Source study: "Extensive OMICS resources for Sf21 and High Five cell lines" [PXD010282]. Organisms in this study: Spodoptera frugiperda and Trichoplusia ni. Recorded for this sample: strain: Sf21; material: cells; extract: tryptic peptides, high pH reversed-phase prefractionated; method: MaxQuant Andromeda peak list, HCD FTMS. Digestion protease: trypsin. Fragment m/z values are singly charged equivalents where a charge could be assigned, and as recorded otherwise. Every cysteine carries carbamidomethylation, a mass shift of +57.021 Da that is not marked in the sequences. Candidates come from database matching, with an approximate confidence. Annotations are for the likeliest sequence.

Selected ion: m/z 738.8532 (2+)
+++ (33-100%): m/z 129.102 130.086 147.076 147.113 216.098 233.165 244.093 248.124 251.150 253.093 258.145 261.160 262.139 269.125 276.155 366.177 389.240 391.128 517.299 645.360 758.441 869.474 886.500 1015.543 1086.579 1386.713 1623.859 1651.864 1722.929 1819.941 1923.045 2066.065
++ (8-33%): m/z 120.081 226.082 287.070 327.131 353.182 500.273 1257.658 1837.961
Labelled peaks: 147.113 [y1], 276.155 [y2], 389.240 [y3], 517.299 [y4], 645.360 [y5], 758.441 [y6], 886.500 [y7], 1015.543 [y8], 1086.579 [y9], 244.093 [b2], 391.128 [b3], 129.102 [y1-18], 130.086 [y1-17], 258.145 [y2-18], 500.273 [y4-17], 869.474 [y7-17], 226.082 [b2-18], 327.131 [b3-64], 216.098 [a2]
Best hit: NEM(+15.99)AEQLQQLEK
Confidence: 99%
Elemental formula: C60H101N17O24S
Calculated mass: 1475.6926 Da
Precursor error: -0.5 ppm
Bonds covered: 10 of 11
Observed mass: 1475.692 Da
Residues whose order the peaks leave open: N1-E2